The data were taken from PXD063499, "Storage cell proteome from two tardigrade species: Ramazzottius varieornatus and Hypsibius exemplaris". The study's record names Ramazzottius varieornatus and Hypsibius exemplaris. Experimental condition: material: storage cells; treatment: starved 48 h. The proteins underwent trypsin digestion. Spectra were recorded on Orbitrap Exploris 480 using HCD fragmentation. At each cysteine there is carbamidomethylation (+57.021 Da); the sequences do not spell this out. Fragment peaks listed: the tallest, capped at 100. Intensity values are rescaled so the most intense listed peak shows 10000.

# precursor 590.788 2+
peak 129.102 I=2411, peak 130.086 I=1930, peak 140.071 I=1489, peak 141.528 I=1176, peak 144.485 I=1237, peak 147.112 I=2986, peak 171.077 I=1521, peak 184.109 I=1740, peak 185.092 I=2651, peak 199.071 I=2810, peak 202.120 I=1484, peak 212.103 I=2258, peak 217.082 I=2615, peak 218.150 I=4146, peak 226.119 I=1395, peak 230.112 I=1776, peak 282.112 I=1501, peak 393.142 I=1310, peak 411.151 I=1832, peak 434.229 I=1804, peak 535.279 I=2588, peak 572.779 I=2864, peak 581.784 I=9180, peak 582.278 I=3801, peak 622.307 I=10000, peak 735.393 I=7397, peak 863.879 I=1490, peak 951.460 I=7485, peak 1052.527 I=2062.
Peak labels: 129.10 y1-H2O | 130.09 y1-NH3 | 147.11 y1 | 199.07 internal SE-H2O | 202.12 a2 | 212.10 b2-H2O | 217.08 internal SE | 218.15 y2 | 230.11 b2 | 434.23 y4 | 535.28 y5 | 581.78 parent-H2O^2 | 582.28 parent-NH3^2 | 622.31 y6 | 735.39 y7 | 951.46 y9 | 1052.53 y10
Candidate peptides:
1. QTSELSTSEAK [almost certain]
PTMs: none
Calculated monoisotopic mass: 1179.5619 Da
Share of listed intensity explained: 77%
Bond coverage: 8 of 10
Protein match: protein-tyrosine-phosphatase (RvY_06006-1, A0A1D1UXI6)